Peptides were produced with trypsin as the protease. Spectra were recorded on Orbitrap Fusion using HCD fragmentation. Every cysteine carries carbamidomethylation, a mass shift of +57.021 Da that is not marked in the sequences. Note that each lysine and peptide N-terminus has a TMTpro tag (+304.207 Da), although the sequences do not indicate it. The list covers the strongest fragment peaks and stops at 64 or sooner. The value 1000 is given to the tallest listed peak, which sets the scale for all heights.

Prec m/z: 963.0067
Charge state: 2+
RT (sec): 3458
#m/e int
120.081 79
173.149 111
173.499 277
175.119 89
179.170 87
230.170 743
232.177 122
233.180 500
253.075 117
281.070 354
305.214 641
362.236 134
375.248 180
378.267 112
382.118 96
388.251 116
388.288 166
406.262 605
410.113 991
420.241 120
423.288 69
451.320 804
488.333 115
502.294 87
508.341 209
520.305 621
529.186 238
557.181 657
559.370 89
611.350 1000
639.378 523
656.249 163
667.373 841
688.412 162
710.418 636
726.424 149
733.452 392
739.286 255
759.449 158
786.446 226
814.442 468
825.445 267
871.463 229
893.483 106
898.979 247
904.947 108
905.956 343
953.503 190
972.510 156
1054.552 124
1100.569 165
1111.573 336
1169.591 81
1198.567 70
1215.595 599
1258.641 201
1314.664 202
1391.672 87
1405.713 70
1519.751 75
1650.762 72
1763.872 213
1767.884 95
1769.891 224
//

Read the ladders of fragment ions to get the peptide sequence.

From precursor m/z 963.0067 and charge 2+, the neutral mass comes to 1923.999 Da.

Reading the y ions from the C-terminus, with water plus a proton (19.018) as the start:
y1 451.320: +432.302 = K(+304.21)
y2 611.350: +160.030 = C(+57.02)
y3 710.418: +99.068 = V
y4 825.445: +115.027 = D
y5 953.503: +128.058 = Q
y6 1054.552: +101.049 = T
y7 1111.573: +57.021 = G
y8 1258.641: +147.068 = F
y9 1405.713: +147.072 = F
y10 1519.751: +114.038 = N
The last y ion falls 405.26 short of MH+, which corresponds to T with the terminal +304.21

b ladder, starting at 1.007 for a proton, read from the N-terminus:
b1 406.262: +405.255 = T with the terminal +304.21
b2 520.305: +114.043 = N
b3 667.373: +147.068 = F
b4 814.442: +147.069 = F
b5 871.463: +57.021 = G
b6 972.510: +101.047 = T
b7 1100.569: +128.059 = Q
b8 1215.595: +115.026 = D
b9 1314.664: +99.069 = V
MH+ - H2O - last b ion: 592.33 = a mass that would fit C(+57.02) + K(+304.21)

The spectrum is assigned to TNFFGTQDVCK, calculated mass 1924.001 Da.

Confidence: very strong, 99%
Assigned peaks: 611.350 -> y2, 667.373 -> b3, 451.320 -> y1, 305.214 -> whole tag, 710.418 -> y3, 520.305 -> b2, 406.262 -> b1, 1215.595 -> b8, 639.378 -> a3, 814.442 -> b4, 1111.573 -> y7, 825.445 -> y4, 871.463 -> b5, 786.446 -> a4, 1314.664 -> b9, 1258.641 -> y8, 953.503 -> y5, 1100.569 -> b7, 972.510 -> b6, 1054.552 -> y6, 378.267 -> a1, 502.294 -> b2-H2O, 120.081 -> immonium F, 1519.751 -> y10, 1405.713 -> y9, 1198.567 -> b8-NH3